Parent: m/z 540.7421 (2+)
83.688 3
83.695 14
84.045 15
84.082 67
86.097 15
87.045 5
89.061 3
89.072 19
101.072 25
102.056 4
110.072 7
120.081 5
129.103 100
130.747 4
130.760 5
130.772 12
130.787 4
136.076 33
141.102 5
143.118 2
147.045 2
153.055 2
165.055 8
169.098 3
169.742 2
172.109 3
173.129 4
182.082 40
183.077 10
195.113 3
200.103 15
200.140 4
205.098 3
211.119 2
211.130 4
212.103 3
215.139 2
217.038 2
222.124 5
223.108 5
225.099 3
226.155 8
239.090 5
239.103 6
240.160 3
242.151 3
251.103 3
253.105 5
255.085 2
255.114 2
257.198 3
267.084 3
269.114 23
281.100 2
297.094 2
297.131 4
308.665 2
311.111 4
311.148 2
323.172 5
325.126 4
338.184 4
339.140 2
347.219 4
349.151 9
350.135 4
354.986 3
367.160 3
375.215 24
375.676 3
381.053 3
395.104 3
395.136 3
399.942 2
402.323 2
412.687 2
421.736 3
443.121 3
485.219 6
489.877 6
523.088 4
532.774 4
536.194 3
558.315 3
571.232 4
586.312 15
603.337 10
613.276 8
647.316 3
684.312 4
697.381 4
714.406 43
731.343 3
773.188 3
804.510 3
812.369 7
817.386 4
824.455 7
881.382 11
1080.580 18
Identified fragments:
182.082  y1
136.076  immonium Y
101.072  immonium Q
269.114  y2
86.097  immonium L/I
84.045  immonium Q-NH3
200.103  b2
881.382  y7
183.077  b2-NH3
110.072  immonium H
812.369  b7
485.219  internal M(ox)SHL
817.386  y7-CH4SO
684.312  b6
338.184  internal SHL
571.232  b5
172.109  a2
251.103  y2-H2O
647.316  y5
Proposed peptide: AQM(ox)SHLQSY (very strong, 99%)
Modifications: oxidation on M3 | Chemical formula: C45H69N13O16S | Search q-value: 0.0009 | Protein: Signal transducing adapter molecule 1 (STAM, Q92783) | Measured neutral mass: 1079.470 Da | Residues whose order the peaks leave open: A1-Q2, M3-S4

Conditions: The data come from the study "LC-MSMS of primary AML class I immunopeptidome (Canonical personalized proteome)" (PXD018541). This one is from Homo sapiens. Conditions of this sample: material: leukemic blasts; clinical group: acute myeloid leukemia; extract: MHC class I peptides. Peptides analyzed as is, no protease digest. The instrument in this experiment was Q Exactive HF.